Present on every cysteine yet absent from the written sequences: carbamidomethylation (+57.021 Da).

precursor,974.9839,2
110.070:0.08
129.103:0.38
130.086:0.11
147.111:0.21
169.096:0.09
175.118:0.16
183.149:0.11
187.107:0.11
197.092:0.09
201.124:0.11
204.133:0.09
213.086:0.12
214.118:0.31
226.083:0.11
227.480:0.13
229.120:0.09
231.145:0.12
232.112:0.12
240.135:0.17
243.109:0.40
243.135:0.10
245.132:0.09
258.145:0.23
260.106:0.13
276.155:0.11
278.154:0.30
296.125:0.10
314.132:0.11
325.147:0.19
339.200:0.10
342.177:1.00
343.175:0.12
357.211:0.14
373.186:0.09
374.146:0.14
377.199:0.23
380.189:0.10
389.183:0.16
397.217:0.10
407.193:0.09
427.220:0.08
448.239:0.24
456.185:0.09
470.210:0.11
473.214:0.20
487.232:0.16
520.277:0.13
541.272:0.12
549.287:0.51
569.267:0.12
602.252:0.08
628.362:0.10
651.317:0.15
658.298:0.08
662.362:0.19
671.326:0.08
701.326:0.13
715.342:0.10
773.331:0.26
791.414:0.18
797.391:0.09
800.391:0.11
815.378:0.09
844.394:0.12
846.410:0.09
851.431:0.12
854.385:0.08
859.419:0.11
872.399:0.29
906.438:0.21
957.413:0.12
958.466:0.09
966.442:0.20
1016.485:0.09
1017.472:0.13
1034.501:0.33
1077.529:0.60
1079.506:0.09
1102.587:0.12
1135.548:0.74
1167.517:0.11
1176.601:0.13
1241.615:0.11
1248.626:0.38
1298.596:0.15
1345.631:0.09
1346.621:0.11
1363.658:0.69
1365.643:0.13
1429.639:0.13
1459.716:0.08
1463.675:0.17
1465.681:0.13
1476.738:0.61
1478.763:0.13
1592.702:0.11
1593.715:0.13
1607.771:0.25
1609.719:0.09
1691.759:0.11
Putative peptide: VNQMLDLTQDEITATEK
How sure: 0.99
Close rivals: n/a
Modified residues: none
Elemental formula: C81H137N21O32S
Theoretical neutral mass: 1947.9459 Da
Precursor mass error: +3.8 ppm
Share of listed intensity explained: 56%
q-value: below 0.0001
Organism: Bos taurus
Neutral mass: 1947.953 Da
Residues the ladder does not order: V1-N2
Ions assigned:
147.111 → y1
276.155 → y2
377.199 → y3
448.239 → y4
549.287 → y5
662.362 → y6
791.414 → y7
906.438 → y8
1034.501 → y9
1135.548 → y10
1248.626 → y11
1363.658 → y12
1476.738 → y13
1607.771 → y14
214.118 → b2
342.177 → b3
473.214 → b4
701.326 → b6
129.103 → y1-H2O
130.086 → y1-NH3
258.145 → y2-H2O
1016.485 → y9-H2O
1017.472 → y9-NH3
1345.631 → y12-H2O
1346.621 → y12-NH3
1459.716 → y13-NH3
859.419 → y15-H2O²⁺
197.092 → b2-NH3
325.147 → b3-NH3
456.185 → b4-NH3
569.267 → b5-NH3
797.391 → b7-NH3
201.124 → int. LD-CO
229.120 → int. LD
232.112 → int. QM-CO
243.109 → int. NQ
243.135 → int. EI
245.132 → int. ML
260.106 → int. QM
374.146 → int. NQM
487.232 → int. NQML

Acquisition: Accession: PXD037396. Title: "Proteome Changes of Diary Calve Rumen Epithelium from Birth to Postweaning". The sample was obtained from Bos taurus. Sample details: strain: Holstein; material: rumen epithelium. Digest: trypsin. Fragmentation by HCD; spectra measured on Q Exactive HF.